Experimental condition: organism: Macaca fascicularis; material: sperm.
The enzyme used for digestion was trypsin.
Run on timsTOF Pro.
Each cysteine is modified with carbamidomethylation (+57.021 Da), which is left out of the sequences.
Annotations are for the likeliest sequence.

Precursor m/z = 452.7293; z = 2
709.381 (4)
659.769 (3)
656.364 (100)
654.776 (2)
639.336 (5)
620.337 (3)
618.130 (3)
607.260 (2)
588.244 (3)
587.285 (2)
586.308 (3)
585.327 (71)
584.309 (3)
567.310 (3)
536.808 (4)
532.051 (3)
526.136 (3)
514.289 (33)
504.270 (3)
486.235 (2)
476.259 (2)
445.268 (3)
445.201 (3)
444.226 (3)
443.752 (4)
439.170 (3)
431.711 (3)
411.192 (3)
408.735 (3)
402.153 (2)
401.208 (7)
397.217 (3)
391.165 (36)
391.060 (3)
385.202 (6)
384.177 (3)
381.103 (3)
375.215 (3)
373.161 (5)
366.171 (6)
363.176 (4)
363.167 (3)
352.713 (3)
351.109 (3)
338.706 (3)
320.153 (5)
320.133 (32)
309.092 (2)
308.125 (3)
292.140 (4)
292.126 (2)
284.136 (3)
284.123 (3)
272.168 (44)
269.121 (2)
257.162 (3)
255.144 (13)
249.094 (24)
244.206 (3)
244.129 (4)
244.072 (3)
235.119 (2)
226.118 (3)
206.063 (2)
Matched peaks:
272.17 y2
401.21 y3
514.29 y4
585.33 y5
656.36 y6
397.22 y7^2
249.09 b2
320.13 b3
391.17 b4
255.14 y2-17
384.18 y3-17
567.31 y5-18
639.34 y6-17
373.16 b4-18
486.24 b5-18
292.14 a3
385.20 internal AALE
Rank 1: [-18.0106]-EHAALEPR (90%)
PTMs: cyclisation to pyroglutamate on the N-terminus; Precursor error: -13.5 ppm; Explained intensity: 73%; Backbone bonds with an ion: 6 of 7; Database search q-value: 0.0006; Measured neutral mass: 903.444 Da; Order not shown by the fragments: P7-R8